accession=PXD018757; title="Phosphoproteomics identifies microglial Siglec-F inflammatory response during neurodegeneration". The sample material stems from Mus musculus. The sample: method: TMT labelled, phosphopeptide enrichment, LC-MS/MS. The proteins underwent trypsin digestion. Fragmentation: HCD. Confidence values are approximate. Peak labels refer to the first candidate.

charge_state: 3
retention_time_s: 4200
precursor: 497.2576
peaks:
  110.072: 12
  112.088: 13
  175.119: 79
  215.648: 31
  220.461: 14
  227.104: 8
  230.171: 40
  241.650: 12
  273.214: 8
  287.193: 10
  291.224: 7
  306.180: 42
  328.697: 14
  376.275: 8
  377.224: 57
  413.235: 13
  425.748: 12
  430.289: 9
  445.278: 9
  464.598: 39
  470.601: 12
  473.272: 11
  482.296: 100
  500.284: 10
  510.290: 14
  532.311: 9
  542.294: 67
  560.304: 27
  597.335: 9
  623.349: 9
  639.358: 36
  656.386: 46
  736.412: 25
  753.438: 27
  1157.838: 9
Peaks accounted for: 112.088 is R-NH3 immonium; 175.119 is y(1); 215.648 is y(3)++; 227.104 is PE internal; 230.171 is whole tag; 287.193 is b(1); 328.697 is y(5)++; 377.224 is y(6)++; 425.748 is y(7)++; 430.289 is y(3); 445.278 is a(2); 464.598 is parent-H3PO4+++; 473.272 is b(2); 542.294 is b(3)-H3PO4; 639.358 is y(5)-NH3; 656.386 is y(5); 753.438 is y(6)
Top hit: (tmt)-GWS(ph)PPPEVRR 99%
PTMs: a TMT 6/10/11-plex tag on the N-terminus and phosphorylation on S3; Formula: C61[13C]4H102N18[15N]O19P; Precursor mass error: +4.6 ppm; Explained intensity: 60%; Residues the ladder does not order: P6-E7, V8-R9